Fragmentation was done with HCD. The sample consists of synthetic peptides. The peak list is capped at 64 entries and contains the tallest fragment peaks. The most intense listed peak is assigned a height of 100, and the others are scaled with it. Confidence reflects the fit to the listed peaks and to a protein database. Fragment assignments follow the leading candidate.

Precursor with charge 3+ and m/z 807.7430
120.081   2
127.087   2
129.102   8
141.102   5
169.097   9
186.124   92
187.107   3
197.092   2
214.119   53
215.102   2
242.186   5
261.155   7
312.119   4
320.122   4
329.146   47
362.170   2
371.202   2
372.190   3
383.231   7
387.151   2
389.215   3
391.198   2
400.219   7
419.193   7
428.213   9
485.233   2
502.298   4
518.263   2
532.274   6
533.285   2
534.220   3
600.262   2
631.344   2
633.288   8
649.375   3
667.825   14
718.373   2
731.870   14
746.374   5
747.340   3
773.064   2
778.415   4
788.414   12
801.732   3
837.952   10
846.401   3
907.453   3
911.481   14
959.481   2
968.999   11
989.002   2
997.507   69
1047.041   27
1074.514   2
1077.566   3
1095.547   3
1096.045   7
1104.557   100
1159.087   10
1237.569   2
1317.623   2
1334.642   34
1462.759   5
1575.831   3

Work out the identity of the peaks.
ion	m/z
imm. F	120.081
y1-H2O	129.102
a2	186.124
VD-CO internal	187.107
b2-NH3	197.092
b2	214.119
VD internal	215.102
LK internal	242.186
y2	261.155
b3-NH3	312.119
GDF internal	320.122
b3	329.146
DFV internal	362.170
y3-H2O	371.202
y3-NH3	372.190
DVGD internal	387.151
y3	389.215
a4	400.219
VGDF internal	419.193
b4	428.213
b5	485.233
y4	502.298
EFLQ internal	518.263
b6	600.262
y5	649.375
y11++	667.825
y12++	731.870
b7	747.340
y6	778.415
y13++	788.414
precursor-H2O+++	801.732
y14++	837.952
b8	846.401
y7	907.453
y15++	911.481
b9	959.481
y16++	968.999
y17-NH3++	989.002
y17++	997.507
y18++	1047.041
y9	1077.566
y19-H2O++	1095.547
y19-NH3++	1096.045
y19++	1104.557
y11-NH3	1317.623
y11	1334.642
y13	1575.831

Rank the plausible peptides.
NVDVGDFVLKPC(+57.02)GLEEFLQNK
How sure: very high, 99%